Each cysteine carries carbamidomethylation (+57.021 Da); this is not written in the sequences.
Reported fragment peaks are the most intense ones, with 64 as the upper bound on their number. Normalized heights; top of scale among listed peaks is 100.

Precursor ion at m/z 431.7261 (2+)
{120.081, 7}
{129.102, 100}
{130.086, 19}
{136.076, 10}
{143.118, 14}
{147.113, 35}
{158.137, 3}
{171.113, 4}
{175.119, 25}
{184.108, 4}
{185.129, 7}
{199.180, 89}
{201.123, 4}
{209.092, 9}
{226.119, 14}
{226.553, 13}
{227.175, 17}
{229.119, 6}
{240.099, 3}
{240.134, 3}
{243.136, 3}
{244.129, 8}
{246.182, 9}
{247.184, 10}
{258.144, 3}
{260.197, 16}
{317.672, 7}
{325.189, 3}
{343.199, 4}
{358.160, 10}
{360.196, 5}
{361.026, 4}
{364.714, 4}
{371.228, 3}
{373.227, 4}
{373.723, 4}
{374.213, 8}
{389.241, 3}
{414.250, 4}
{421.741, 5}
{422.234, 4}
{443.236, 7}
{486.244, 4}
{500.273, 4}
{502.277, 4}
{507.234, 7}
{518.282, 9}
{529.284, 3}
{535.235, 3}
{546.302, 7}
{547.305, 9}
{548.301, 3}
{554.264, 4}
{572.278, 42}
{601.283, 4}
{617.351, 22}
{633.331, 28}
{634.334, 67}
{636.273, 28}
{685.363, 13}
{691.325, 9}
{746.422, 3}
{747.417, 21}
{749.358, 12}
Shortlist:
1. IIEM[Oxidation]GQR (firm)
Modified residues: oxidation on M4
Elemental formula: C35H63N11O12S
Monoisotopic mass: 861.4378 Da
Explained intensity: 30%
Bonds covered: 5 of 6
Protein match: 4-alpha-L-fucosyltransferase (Fuc4NAc transferase) (Ferpe_1102, H9UCG3)
Protein positions: 234-240
Taxon: Fervidobacterium pennivorans
Neutral mass: 861.438 Da
Order not shown by the fragments: G5-Q6
Peak identities: y1 at 175.119; a2 at 199.180; b2 at 227.175; y3 at 360.196; y4-CH4SO at 443.236; y4 at 507.234; y5-CH4SO at 572.278; y5 at 636.273; y6-CH4SO at 685.363; y6 at 749.358
Likely co-fragmented peptide: DKVEEIK, charge 2, m/z 430.74; its peaks: y1 at 147.113; b2 at 244.129; y2 at 260.197; b3 at 343.199; y3 at 389.241; y4 at 518.282; b5 at 601.283; y5 at 617.351

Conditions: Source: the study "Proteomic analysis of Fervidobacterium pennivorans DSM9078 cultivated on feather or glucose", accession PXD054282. Derived from Fervidobacterium pennivorans DSM 9078. Sample details: strain: DSM 9078; genome: CP003260. For digestion, trypsin was used. Which instrument? Orbitrap Exploris 480.